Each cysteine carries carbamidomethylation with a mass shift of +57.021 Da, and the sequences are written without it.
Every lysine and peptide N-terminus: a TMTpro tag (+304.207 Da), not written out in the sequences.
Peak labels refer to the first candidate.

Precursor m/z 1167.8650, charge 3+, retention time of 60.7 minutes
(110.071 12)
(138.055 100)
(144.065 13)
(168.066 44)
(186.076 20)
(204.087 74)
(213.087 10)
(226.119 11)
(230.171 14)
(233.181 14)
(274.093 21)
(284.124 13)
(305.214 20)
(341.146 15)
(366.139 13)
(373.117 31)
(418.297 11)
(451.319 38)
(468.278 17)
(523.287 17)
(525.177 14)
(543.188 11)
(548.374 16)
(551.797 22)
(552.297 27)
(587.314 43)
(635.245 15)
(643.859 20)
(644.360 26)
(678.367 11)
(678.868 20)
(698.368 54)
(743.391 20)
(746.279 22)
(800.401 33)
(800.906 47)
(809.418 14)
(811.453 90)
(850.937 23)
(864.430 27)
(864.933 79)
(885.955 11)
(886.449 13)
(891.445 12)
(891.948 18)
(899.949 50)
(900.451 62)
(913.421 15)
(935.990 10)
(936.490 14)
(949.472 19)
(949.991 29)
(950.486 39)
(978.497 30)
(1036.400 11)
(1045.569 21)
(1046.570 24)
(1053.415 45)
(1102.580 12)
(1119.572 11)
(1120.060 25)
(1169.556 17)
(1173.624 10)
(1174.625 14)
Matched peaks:
* 110.071 = imm(H)
* 226.119 = internal-GPA
* 284.124 = internal-PAD
* 305.214 = tag ion
* 341.146 = internal-GPAD
* 373.117 = internal-PCD
* 468.278 = b1
* 523.287 = b6^2
* 551.797 = b7^2
* 552.297 = b7^2 isotope
* 587.314 = b8^2
* 643.859 = b9^2
* 644.360 = b9^2 isotope
* 678.367 = b10-H3PO4^2
* 698.368 = b3
* 800.401 = b12-H3PO4^2
* 800.906 = b12-H3PO4^2 isotope
* 811.453 = b4
* 864.430 = b13-H3PO4^2
* 899.949 = b14-H3PO4^2
* 900.451 = b14-H3PO4^2 isotope
* 913.421 = b13^2
* 1045.569 = b6
* 1046.570 = b6 isotope
* 1053.415 = y10
* 1102.580 = b7
* 1173.624 = b8
* 1174.625 = b8 isotope
Sequence: YTELPHGAIS[Phospho]EDQAVGPADIPCDSTGQTST
How sure: 90%
Lower-ranked matches: nothing close
Modifications: phosphorylation on S10; Precursor error: +3.3 ppm; Matched intensity: 48%; Bonds covered: 9 of 29; Source protein: dCTP pyrophosphatase 1 (DCTPP1, Q9H773); Position in protein: 141-170; Organism: Homo sapiens; Neutral mass: 3500.573 Da

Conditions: The sample is from Homo sapiens. The sample: strain: HEC-50B; material: cells; time: 12 days culture; extract: phosphopeptides (Fe-NTA enrichment); mixed conditions: wild type and MAPK14 knockout, 2D monolayer and 3D spheroid; fraction: 4. Enzyme: trypsin. Instrument used: Orbitrap Exploris 480. Fragmentation used: HCD.